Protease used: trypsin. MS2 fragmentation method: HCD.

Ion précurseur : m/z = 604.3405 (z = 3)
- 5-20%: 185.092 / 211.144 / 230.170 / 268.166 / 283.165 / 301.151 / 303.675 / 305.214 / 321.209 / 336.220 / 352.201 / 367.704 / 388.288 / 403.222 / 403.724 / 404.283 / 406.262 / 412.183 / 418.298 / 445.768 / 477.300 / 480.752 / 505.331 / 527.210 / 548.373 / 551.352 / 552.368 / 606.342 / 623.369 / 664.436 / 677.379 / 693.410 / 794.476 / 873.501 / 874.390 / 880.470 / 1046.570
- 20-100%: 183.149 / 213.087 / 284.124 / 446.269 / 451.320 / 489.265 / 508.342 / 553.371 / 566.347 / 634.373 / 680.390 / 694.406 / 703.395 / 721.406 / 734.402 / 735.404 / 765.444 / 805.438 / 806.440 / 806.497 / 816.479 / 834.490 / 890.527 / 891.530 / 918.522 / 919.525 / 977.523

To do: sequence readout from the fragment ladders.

The precursor's neutral mass is 1810.000 Da, given m/z 604.3405 and charge 3+.

y ions, from the C-terminus, starting at water plus a proton (19.018):
y1 451.320: +432.302 = K(+304.21)
y2 566.347: +115.027 = D
y3 694.406: +128.059 = Q
y4 765.444: +71.038 = A
y5 880.470: +115.026 = D
y6 977.523: +97.053 = P
The gap from the last y ion to the whole peptide (MH+) is 833.48, which corresponds to residues left unassigned

b series | from N-terminus | start H+ (1.007):
b1 418.298: +417.291 = L/I with the terminal +304.21
b2 505.331: +87.033 = S
b3 634.373: +129.042 = E
b4 721.406: +87.033 = S
b5 834.490: +113.084 = L/I
b7 1046.570: +212.080 = a gap that fits D + P (order open)

Matched to [TMTpro]-LSESLPDAQDK[TMTpro], 1809.997 Da calc. The steps do not tell L from I, so the letters chosen there are not shown by the ladders.

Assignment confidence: 99%
Peaks accounted for: b5 (834.490) | b4 (721.406) | y2 (566.347) | y1 (451.320) | internal-PD (213.087) | y6++ (489.265) | b4-H2O (703.395) | internal-LP-CO (183.149) | b5-H2O (816.479) | y3 (694.406) | y6 (977.523) | internal-PDA (284.124) | b3 (634.373) | a5 (806.497) | y4 (765.444) | y5 (880.470) | internal-PD-CO (185.092) | internal-PDAQ (412.183) | internal-LP (211.144) | y3-NH3 (677.379) | b1 (418.298) | tag ion (305.214) | b7 (1046.570) | internal-PDAQD (527.210) | b2 (505.331) | y6-NH3++ (480.752) | a4 (693.410)